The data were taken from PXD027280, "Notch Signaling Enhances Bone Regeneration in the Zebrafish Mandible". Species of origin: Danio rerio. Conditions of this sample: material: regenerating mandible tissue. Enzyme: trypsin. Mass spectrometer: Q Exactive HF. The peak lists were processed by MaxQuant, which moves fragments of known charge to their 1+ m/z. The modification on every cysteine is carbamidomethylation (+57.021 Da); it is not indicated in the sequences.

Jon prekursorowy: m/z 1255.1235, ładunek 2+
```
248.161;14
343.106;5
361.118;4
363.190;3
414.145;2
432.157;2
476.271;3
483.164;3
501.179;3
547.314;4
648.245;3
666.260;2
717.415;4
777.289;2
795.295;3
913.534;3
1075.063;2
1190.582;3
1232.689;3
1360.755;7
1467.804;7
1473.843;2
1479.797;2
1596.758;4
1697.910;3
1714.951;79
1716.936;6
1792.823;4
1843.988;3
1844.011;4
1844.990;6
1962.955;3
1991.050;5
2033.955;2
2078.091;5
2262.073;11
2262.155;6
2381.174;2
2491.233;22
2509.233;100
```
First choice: EACASFEPGSIQYRPVGIALDTK (0.99)
PTMs: only the fixed ones | Chemical formula: C110H173N29O36S | Monoisotopic mass: 2508.2319 Da | Precursor error: +0.2 ppm | Explained intensity: 84% | Protein: Pyruvate kinase PKM isoform X1 (pkma, A0AC58HSQ6) | Protein positions: 117-139 | Neutral mass: 2508.232 Da
Explained peaks: {"y2": 248.16, "y3": 363.19, "y4": 476.27, "y5": 547.31, "y7": 717.42, "y9": 913.53, "y11": 1232.69, "y12": 1360.76, "y13": 1473.84, "y16": 1714.95, "y17": 1843.99, "y18": 1991.05, "y19": 2078.09, "y20^2": 1075.06, "y22^2": 1190.58, "b3": 361.12, "b4": 432.16, "b6": 666.26, "b7": 795.30, "b16": 1792.82, "b18": 1962.96, "b19": 2033.96, "b21": 2262.07, "y16-NH3": 1697.91, "b3-H2O": 343.11, "b4-H2O": 414.15, "b5-H2O": 501.18, "b6-H2O": 648.25, "b7-H2O": 777.29, "p": 2509.23, "y17 M+1": 1844.99}